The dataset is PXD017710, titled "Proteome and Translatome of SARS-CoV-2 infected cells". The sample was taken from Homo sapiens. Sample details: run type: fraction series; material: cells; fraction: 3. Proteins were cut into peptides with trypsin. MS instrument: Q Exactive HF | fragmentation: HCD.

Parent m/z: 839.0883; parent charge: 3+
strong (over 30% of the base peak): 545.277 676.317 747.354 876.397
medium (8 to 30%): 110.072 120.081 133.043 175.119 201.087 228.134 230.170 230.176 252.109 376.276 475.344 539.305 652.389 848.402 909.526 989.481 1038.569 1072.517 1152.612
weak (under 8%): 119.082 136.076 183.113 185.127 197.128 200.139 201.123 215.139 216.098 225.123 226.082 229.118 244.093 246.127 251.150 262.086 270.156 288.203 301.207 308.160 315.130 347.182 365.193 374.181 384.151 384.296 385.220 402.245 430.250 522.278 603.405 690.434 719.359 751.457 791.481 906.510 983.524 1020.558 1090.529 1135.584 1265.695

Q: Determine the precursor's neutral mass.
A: With 1.00728 as the proton mass, (m/z − 1.00728) × 3 = 2514.243 Da.

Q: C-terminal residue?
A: Residue: arginine (R).

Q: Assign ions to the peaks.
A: 110.072 [H immonium], 133.043 [C(cam) immonium], 175.119 [y1], 197.128 [int. LT-H2O], 200.139 [int. LN-CO], 201.087 [int. AE], 215.139 [int. LT], 216.098 [int. NE-CO], 226.082 [int. NE-H2O], 228.134 [int. LN], 230.170 [whole tag], 244.093 [int. NE], 251.150 [int. LH], 252.109 [int. HN], 262.086 [int. TC[Carbamidomethyl]], 270.156 [y4²⁺], 288.203 [y2], 301.207 [b1], 315.130 [int. NEA], 365.193 [int. LHN], 385.220 [y3-NH3], 402.245 [y3], 430.250 [b2], 522.278 [y4-NH3], 539.305 [y4], 545.277 [b3], 652.389 [y5], 676.317 [b4], 719.359 [a5], 747.354 [b5], 751.457 [y6], 848.402 [a6], 876.397 [b6], 909.526 [y8], 989.481 [b7], 1020.558 [y9-H2O], 1038.569 [y9], 1072.517 [b8-H2O], 1090.529 [b8], 1135.584 [y10-NH3], 1152.612 [y10], 1265.695 [y11]

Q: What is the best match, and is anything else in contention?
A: [TMT6plex]-AEDMAELTC[Carbamidomethyl]LNEASVLHNLR (confidence 0.99)